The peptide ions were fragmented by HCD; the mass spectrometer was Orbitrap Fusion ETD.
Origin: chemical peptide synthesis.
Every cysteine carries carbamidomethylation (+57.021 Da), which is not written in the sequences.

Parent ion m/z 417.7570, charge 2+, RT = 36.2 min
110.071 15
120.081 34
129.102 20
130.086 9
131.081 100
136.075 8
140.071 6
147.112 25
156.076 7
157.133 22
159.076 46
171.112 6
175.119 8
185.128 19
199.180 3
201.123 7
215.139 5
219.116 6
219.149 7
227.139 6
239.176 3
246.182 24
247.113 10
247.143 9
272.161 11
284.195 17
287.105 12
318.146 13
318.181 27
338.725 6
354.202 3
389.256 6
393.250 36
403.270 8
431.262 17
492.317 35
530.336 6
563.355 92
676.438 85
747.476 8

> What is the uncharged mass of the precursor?
833.499 Da; that is (m/z − 1.00728) times 2.

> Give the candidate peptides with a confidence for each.
SALAVFVK
ID confidence: 99%

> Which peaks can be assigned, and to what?
147.112 -> y1; 246.182 -> y2; 393.250 -> y3; 492.317 -> y4; 563.355 -> y5; 676.438 -> y6; 338.725 -> y6++; 747.476 -> y7; 159.076 -> b2; 272.161 -> b3; 129.102 -> y1-H2O; 130.086 -> y1-NH3; 131.081 -> a2; 157.133 -> AL-CO internal; 171.112 -> AV internal; 185.128 -> AL internal; 219.149 -> VF-CO internal; 247.143 -> VF internal; 284.195 -> LAV internal; 318.181 -> AVF internal; 431.262 -> LAVF internal; 120.081 -> immonium F

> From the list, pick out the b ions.
b2 and b3.

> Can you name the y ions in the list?
y1, y2, y3, y4, y5, y6 and y7.

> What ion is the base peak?
The signal at m/z 131.081 corresponds to a2, namely the first 2 residues (SA), charge 1+, minus CO.